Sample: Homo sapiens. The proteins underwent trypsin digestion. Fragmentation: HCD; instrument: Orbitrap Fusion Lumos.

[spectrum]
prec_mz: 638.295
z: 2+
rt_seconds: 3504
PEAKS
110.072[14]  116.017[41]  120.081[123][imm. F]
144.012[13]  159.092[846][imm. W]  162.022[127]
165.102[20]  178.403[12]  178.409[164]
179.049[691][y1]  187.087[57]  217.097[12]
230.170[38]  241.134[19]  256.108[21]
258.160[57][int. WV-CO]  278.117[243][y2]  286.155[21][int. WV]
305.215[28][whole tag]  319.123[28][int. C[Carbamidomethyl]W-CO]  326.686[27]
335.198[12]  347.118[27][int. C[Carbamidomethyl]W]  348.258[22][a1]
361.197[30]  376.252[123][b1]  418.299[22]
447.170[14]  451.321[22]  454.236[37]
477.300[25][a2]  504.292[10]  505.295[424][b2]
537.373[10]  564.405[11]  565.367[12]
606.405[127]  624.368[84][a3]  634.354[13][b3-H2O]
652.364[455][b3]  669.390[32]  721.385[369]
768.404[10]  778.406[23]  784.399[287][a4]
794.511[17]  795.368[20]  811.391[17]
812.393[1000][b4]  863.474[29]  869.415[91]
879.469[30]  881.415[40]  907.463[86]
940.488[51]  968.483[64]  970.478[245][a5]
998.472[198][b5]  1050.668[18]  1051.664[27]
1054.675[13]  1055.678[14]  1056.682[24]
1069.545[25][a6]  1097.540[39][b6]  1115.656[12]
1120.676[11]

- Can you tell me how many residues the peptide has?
  7 amino acid residues.

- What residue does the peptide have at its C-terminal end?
  Cysteine, C.

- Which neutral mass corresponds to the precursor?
  It is 1274.575 Da, since (m/z − 1.00728) × 2 gives that value.

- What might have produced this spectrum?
  [TMTpro]-AEFC[Carbamidomethyl]WVC[Carbamidomethyl]
Reliability: 99%
Runners-up: -